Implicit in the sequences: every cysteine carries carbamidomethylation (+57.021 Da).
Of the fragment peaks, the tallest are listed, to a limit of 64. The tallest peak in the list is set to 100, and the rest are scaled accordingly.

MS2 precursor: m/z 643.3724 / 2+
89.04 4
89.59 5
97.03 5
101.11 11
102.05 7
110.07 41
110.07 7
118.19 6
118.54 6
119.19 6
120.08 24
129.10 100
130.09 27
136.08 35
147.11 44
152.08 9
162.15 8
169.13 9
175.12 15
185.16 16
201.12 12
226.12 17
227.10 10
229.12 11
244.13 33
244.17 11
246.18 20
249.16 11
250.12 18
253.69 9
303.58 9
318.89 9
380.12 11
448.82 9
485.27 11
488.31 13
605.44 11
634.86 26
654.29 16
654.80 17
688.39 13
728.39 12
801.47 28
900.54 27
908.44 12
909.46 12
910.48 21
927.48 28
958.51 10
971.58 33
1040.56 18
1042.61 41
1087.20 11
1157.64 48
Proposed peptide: KN(deam)AAVLAEELVK (99%)
Calculated monoisotopic mass: 1284.7289 Da
Matched intensity: 58%
Protein: Serine hydroxymethyltransferase (glyA, A0A2G8I1R4)
Position in protein: 299-310
Taxon: Prevotella intermedia
Precursor neutral mass: 1284.730 Da
Labelled peaks:
101.11  a1
102.05  E immonium
129.10  y1-H2O
130.09  y1-NH3
147.11  y1
226.12  b2-H2O
227.10  b2-NH3
244.13  b2
246.18  y2
485.27  b5
488.31  y4
634.86  precursor-NH3++
688.39  y6
801.47  y7
900.54  y8
909.46  b9-H2O
927.48  b9
971.58  y9
1040.56  b10
1042.61  y10
1157.64  y11

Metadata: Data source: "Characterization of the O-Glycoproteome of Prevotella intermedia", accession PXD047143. In terms of species, the sample is from Prevotella intermedia ATCC 25611 = DSM 20706. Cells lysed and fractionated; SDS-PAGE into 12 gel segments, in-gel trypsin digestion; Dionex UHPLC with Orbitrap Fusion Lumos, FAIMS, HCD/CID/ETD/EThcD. Recorded for this sample: strain: ATCC 25611. Digestion protease: trypsin. The instrument used was Orbitrap Fusion Lumos.